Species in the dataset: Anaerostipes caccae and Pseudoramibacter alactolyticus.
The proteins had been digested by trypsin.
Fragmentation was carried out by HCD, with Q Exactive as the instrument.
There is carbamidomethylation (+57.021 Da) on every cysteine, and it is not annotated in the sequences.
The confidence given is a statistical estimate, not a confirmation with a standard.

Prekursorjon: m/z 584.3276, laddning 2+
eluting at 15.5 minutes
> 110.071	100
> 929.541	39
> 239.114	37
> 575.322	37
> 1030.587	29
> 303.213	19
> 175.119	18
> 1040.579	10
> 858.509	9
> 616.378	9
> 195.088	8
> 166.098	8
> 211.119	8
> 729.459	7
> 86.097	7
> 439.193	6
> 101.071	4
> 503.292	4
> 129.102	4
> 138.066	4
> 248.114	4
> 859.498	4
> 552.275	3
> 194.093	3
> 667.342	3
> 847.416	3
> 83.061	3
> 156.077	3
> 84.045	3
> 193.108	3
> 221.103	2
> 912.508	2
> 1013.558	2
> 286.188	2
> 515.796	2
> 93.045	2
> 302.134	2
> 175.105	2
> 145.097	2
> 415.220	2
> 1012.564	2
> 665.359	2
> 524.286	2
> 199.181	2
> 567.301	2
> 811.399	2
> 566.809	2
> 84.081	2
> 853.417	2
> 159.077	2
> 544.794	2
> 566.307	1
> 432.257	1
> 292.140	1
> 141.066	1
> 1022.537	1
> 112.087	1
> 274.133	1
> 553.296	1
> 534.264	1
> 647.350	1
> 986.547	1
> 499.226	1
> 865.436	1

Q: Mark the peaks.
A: 84.045 = Imm-E-H2O, 84.081 = Imm-K-NH3, 86.097 = Imm-L/I, 110.071 = Imm-H, 112.087 = Imm-R-NH3, 175.119 = y1, 211.119 = a2, 221.103 = b2-H2O, 239.114 = b2, 286.188 = y2-NH3, 292.140 = b3-H2O, 302.134 = internal TAE, 303.213 = y2, 415.220 = internal TAEI, 432.257 = y3, 439.193 = b4, 503.292 = y4, 515.796 = y9++, 524.286 = a5, 534.264 = b5-H2O, 552.275 = b5, 575.322 = parent-H2O++, 616.378 = y5, 647.350 = b6-H2O, 665.359 = b6, 729.459 = y6, 858.509 = y7, 865.436 = b8, 912.508 = y8-NH3, 929.541 = y8, 1013.558 = y9-NH3, 1030.587 = y9

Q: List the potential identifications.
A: HTAEIIAEKR - 99%